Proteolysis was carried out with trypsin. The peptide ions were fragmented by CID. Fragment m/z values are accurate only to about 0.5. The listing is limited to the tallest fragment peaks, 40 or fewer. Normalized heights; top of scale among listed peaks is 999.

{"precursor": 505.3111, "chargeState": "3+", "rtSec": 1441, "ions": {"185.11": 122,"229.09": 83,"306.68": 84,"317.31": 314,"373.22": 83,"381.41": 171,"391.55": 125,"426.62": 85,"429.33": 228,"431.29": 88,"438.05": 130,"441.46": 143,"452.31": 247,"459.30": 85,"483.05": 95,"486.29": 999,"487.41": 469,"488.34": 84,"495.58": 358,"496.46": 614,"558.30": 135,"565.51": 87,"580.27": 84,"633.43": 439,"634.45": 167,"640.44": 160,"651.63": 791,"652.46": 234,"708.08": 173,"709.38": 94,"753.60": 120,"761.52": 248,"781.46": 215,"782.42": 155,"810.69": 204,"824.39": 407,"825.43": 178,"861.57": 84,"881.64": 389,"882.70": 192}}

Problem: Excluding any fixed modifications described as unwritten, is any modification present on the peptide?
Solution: No, none to report.

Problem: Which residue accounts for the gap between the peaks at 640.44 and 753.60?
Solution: With a residue mass of 113.08, leucine or isoleucine (L/I) matches the gap of 113.16.

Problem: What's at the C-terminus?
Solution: That is lysine (K).

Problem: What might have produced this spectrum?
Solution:
1. VIARTVLGAFGGKPK 99%

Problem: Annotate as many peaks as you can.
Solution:
mz,ion
317.31,y6++
381.41,y8++
429.33,y4
438.05,y9++
441.46,b9++
486.29,y5
633.43,y6
634.45,y6 iso1
640.44,b6
651.63,y13++
708.08,y14++
753.60,b7
761.52,y8
810.69,b8
881.64,b9
882.70,b9 iso1

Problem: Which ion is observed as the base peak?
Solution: The peak at m/z 486.29 is y5: the last 5 residues (GGKPK), charge 1+.

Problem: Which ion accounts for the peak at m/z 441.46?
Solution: The peak at m/z 441.46 is the ion b9++, which here means the first 9 residues (VIARTVLGA), charge 2+.

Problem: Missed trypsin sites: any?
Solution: n = 1; after R4.

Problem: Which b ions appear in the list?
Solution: b6, b7, b8 and b9.